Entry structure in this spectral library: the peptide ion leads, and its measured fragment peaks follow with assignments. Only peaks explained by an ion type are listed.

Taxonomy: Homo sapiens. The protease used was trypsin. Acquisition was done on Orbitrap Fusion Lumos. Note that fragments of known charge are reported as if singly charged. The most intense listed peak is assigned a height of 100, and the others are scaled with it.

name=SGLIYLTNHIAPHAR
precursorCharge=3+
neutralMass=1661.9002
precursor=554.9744
	1292.685: 100 <y11>
	1405.768: 45 <y12>
	136.076: 27 <immonium Y>
	258.145: 26 <b3>
	1129.623: 18 <y10>
	551.304: 15 <y5>
	197.128: 15 <int(LT-H2O)>
	187.144: 14 <int(LT-CO)>
	480.268: 14 <y4>
	508.773: 9 <y9++>
	664.387: 8 <y6>
	1275.659: 7 <y11-NH3>
	1518.849: 6 <y13>
	215.139: 4 <int(LT)>
	175.119: 3 <y1>
	371.229: 3 <b4>
	637.844: 2 <y11-H2O++>
	801.446: 2 <y7>
	458.250: 2 <y8++>
Confidence: 99%

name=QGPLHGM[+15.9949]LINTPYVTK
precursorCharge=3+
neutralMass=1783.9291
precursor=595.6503
	822.434: 100 <y7>
	720.312: 64 <b7-NH3>
	833.396: 61 <b8-NH3>
	607.345: 46 <y5>
	935.517: 23 <y8>
	805.407: 23 <y7-NH3>
	832.410: 21 <b8-H2O>
	136.076: 17 <immonium Y>
	708.392: 16 <y6>
	1160.575: 15 <b11-H2O>
	946.483: 14 <b9-NH3>
	129.102: 13 <y1-H2O>
	1599.854: 13 <y14>
	1656.871: 12 <y15>
	918.495: 11 <y8-NH3>
	360.167: 10 <b7-H2O++>
	248.160: 10 <y2>
	402.713: 10 <y7-H2O++>
	804.424: 9 <y7-H2O>
	573.276: 8 <b6-NH3>
	459.256: 8 <y8-H2O++>
	147.113: 7 <y1>
	1048.601: 6 <y9>
	201.123: 6 <int(VT)>
	347.228: 5 <y3>
	216.097: 5 <int(NT)>
	403.209: 4 <y7-NH3++>
	173.128: 4 <int(VT-CO)>
	261.123: 4 <int(PY)>
	945.490: 4 <b9-H2O>
	425.714: 4 <b8++>
	110.071: 4 <immonium H>
	186.087: 4 <b2>
	230.150: 4 <y2-H2O>
	530.272: 4 <b10-H2O++>
	360.192: 3 <int(PYV)>
	461.238: 3 <int(TPYV)>
	695.362: 3 <y12++>
Confidence: 99%

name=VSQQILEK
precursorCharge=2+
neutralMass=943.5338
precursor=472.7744
	845.471: 100 <y7>
	758.439: 31 <y6>
	630.381: 19 <y5>
	741.413: 17 <y6-NH3>
	159.113: 14 <a2>
	389.239: 13 <y3>
	187.107: 11 <b2>
	502.323: 10 <y4>
	147.113: 8 <y1>
	370.718: 8 <y6-H2O++>
	276.154: 7 <y2>
	344.157: 6 <int(SQQ)>
	129.102: 6 <y1-H2O>
	258.144: 5 <y2-H2O>
	613.354: 5 <y5-NH3>
	827.463: 4 <y7-H2O>
	457.240: 4 <int(SQQI)>
	740.430: 3 <y6-H2O>
	414.726: 3 <y7-NH3++>
	130.086: 3 <y1-NH3>
Confidence: 99%

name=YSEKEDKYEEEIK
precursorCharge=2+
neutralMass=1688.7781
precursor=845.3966
	1689.777: 100 <prec>
	1526.713: 7 <y12>
	1182.550: 7 <y9>
	1430.586: 6 <b11>
	129.102: 4 <y1-H2O>
	1053.503: 3 <y8>
	938.474: 3 <y7>
	655.826: 3 <y10++>
	772.340: 2 <b12++>
	1310.642: 2 <y10>
	720.348: 2 <y11++>
	147.113: 2 <y1>
	752.305: 2 <b6>
	260.196: 2 <y2>
	810.390: 2 <y6>
	136.075: 1 <immonium Y>
	518.282: 1 <y4>
	362.134: 1 <b3-H2O>
Confidence: 99%

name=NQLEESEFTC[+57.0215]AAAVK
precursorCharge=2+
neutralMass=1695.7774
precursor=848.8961
	1341.596: 100 <y12>
	1454.681: 84 <y13>
	243.108: 80 <b2>
	1212.553: 68 <y11>
	1083.511: 60 <y10>
	356.192: 40 <b3>
	867.436: 35 <y8>
	996.479: 24 <y9>
	226.081: 18 <b2-NH3>
	720.370: 17 <y7>
	1436.659: 16 <y13-H2O>
	619.322: 13 <y6>
	485.234: 12 <b4>
	1194.539: 11 <y11-H2O>
	317.217: 10 <y3>
	1323.586: 9 <y12-H2O>
	147.113: 8 <y1>
	459.293: 8 <y5>
	246.181: 7 <y2>
	388.255: 6 <y4>
	468.208: 6 <b4-NH3>
	339.166: 5 <b3-NH3>
	614.276: 3 <b5>
Confidence: 99%